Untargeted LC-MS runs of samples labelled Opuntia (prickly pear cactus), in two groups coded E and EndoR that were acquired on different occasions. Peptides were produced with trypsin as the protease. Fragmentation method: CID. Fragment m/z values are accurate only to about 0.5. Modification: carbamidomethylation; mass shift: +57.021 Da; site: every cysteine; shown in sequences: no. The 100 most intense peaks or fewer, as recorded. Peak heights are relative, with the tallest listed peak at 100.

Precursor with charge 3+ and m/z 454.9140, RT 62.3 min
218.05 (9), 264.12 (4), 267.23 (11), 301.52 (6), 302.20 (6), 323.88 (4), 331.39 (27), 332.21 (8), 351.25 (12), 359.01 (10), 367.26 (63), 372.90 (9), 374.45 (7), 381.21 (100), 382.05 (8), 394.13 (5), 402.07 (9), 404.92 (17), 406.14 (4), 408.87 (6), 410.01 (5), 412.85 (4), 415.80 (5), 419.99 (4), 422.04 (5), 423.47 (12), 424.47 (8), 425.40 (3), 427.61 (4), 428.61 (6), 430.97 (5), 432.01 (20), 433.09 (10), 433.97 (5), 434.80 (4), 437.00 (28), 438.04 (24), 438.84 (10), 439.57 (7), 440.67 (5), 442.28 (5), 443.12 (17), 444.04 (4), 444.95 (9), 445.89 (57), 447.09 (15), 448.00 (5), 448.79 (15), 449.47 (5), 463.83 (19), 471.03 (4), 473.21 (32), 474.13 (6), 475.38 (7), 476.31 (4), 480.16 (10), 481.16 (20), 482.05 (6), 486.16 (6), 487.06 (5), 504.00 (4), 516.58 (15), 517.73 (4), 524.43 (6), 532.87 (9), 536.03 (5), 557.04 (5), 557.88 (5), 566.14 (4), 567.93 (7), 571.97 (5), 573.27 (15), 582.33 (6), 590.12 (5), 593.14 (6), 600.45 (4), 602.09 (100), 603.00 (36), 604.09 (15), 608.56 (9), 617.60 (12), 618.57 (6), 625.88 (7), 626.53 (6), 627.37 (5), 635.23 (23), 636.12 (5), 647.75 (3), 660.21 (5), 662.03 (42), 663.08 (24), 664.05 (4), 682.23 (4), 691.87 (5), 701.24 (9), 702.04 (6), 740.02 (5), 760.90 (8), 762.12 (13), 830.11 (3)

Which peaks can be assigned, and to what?
218.05 y2 +AK, 402.07 y4 +AI, 473.21 y5 +A, 602.09 y6 +E, 701.24 y7 +V, 351.25 y7++, 404.92 b4, 532.87 b5 +Q, 662.03 b6 +E, 331.39 b6++, 381.21 b7++ +V, 445.89 b8++ +E, 481.16 b9++ +A, 516.58 b10++ +A, 573.27 b11++ +I, 608.56 b12++ +A, 448.79 parent-H2O+++, 474.13 y5 iso1, 603.00 y6 iso1, 663.08 b6 iso1

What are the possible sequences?
  YGAIQEVEAAIAK, 0.99

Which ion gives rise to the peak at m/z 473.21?
The peak at m/z 473.21 is y5: the last 5 residues (AAIAK), charge 1+.